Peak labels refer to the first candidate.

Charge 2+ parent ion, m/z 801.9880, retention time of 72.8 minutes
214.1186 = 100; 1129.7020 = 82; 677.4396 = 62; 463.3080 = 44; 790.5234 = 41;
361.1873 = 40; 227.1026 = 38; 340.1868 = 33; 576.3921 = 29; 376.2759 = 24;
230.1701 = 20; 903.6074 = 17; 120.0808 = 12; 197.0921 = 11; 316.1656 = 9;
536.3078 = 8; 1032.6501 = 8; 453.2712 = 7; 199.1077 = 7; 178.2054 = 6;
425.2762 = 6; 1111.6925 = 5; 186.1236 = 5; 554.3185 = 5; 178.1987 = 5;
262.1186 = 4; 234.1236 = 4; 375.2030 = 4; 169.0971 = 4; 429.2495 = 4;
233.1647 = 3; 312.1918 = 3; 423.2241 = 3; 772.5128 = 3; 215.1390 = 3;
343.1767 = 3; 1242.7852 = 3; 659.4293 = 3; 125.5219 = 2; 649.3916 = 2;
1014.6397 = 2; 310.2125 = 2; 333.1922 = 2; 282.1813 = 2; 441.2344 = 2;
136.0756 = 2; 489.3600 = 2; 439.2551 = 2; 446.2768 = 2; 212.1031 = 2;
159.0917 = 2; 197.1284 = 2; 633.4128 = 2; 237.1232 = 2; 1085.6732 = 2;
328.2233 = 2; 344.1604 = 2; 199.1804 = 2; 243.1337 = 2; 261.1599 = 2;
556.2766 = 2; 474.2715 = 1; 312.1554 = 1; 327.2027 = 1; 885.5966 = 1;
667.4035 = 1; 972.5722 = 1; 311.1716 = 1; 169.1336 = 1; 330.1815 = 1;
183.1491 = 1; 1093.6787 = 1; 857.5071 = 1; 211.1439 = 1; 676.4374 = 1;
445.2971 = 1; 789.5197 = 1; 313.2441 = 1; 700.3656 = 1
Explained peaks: 376.28 y1 +K[+229.1629] | 463.31 y2 +S | 576.39 y3 +L | 677.44 y4 +T | 790.52 y5 +I | 903.61 y6 +I | 1032.65 y7 +E | 1129.70 y8 +P | 1242.79 y9 +L | 214.12 b2 +VN | 361.19 b3 +F | 474.27 b4 +L | 700.37 b6 +PE | 445.30 y2-H2O | 446.28 y2-NH3 | 659.43 y4-H2O | 772.51 y5-H2O | 885.60 y6-H2O | 1014.64 y7-H2O | 1111.69 y8-H2O | 197.09 b2-NH3 | 343.18 b3-H2O | 344.16 b3-NH3 | 186.12 a2 | 333.19 a3 | 183.15 int. LP-CO | 197.13 int. IT-H2O | 199.11 int. PE-CO | 211.14 int. LP | 215.14 int. IT | 227.10 int. PE | 233.16 int. FL-CO | 234.12 int. NF-CO | 243.13 int. EI | 261.16 int. FL | 262.12 int. NF | 310.21 int. IIT-H2O | 328.22 int. IIT | 340.19 int. LPE | 375.20 int. NFL | 453.27 int. LPEI | 554.32 int. PEIIT | 667.40 int. PEIITL | 120.08 Imm-F | 230.17 intact tag
Rank 1: VNFLPEIITLSK[+229.1629], probability 99%
PTMs: a TMT 6/10/11-plex tag on K12; Chemical formula: C73[13C]4H128N15[15N]O20; Calculated monoisotopic mass: 1601.9595 Da; Precursor mass error: +1.2 ppm; Share of listed intensity explained: 88%; Cleavages seen: 10 of 11; Taxon: Mus musculus; Residues the ladder does not order: V1-N2

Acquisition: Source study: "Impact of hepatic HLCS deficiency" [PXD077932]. Derived from Mus musculus. Sample details: run type: fraction series; material: liver; genotype: Hlcs floxed; time: 24 h fasted; tmt mix: eGFP-injected control and iCre-injected Hlcs liver knockout; fraction: 10. Proteins were digested with trypsin. Spectra were recorded on Orbitrap Fusion Lumos using HCD fragmentation.